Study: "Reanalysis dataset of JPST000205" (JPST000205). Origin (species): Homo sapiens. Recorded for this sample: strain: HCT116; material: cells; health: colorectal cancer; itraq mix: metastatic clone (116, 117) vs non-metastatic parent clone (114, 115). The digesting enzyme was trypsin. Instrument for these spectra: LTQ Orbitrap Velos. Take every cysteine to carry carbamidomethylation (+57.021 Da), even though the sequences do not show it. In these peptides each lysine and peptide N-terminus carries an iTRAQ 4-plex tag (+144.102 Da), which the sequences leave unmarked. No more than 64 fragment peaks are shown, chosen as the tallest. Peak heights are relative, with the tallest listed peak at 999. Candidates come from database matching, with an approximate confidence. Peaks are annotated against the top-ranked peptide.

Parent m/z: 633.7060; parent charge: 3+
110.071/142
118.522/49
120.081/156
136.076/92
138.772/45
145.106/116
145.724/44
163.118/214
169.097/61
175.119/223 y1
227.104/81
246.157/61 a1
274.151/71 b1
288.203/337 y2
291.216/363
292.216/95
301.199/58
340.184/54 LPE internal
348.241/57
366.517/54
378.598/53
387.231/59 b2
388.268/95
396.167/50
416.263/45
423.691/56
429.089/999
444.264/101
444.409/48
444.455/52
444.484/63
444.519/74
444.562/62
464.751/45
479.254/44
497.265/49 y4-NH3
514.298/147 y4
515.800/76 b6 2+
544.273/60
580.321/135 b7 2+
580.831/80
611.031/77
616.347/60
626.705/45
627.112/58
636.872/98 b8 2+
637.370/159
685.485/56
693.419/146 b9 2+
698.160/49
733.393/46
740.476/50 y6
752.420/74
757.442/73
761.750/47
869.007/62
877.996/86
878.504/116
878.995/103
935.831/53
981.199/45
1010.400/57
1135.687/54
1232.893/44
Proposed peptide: EIEELKELLPEIR - very high
Elemental formula: C80[13C]6H147N19[15N]2O26
Monoisotopic mass: 1898.0968 Da
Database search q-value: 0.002
Source protein: Nuclear autoantigenic sperm protein (NASP, P49321)
Taxon: Homo sapiens
Observed mass: 1898.096 Da
Order not fixed by the main ion series: E3-K6, P10-E11